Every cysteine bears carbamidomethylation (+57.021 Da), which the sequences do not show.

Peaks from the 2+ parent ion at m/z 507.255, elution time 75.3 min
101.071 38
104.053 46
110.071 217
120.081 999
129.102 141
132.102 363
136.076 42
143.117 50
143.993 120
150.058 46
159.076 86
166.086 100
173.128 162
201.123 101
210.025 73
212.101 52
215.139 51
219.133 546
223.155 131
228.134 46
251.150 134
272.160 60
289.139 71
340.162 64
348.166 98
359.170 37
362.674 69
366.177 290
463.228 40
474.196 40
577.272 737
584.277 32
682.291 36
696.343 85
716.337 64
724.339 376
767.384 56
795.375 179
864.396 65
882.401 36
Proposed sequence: HIDPNFASL
Match probability: 99%
Elemental formula: C46H68N12O14
Calculated monoisotopic mass: 1012.4978 Da
Matched intensity: 81%
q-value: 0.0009
From protein: Peroxisomal multifunctional enzyme type 2 (HSD17B4, P51659)
Observed mass: 1012.495 Da
Stretches of unproven order: H1-I2
Fragment assignments:
110.071 → immonium H
120.081 → immonium F
132.102 → y1
159.076 → int AS
201.123 → y2-H2O
212.101 → int PN
219.133 → y2
223.155 → a2
251.150 → b2
272.160 → y3-H2O
289.139 → b5 2+
348.166 → b3-H2O
359.170 → int PNF
362.674 → b6 2+
366.177 → b3
463.228 → b4
474.196 → int DPNF
577.272 → b5
696.343 → a6
724.339 → b6
767.384 → a7
795.375 → b7
864.396 → b8-H2O
882.401 → b8

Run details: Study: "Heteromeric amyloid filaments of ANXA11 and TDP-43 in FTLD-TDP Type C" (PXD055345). Organism of origin: Homo sapiens. Sample details: material: prefrontal cortex, sarkosyl-insoluble filament extract; clinical group: FTLD-TDP type C; extract: sarkosyl-insoluble, chymotrypsin digest; fraction: 2. The digest was prepared with chymotrypsin. Instrument and fragmentation method: Q Exactive Plus, HCD.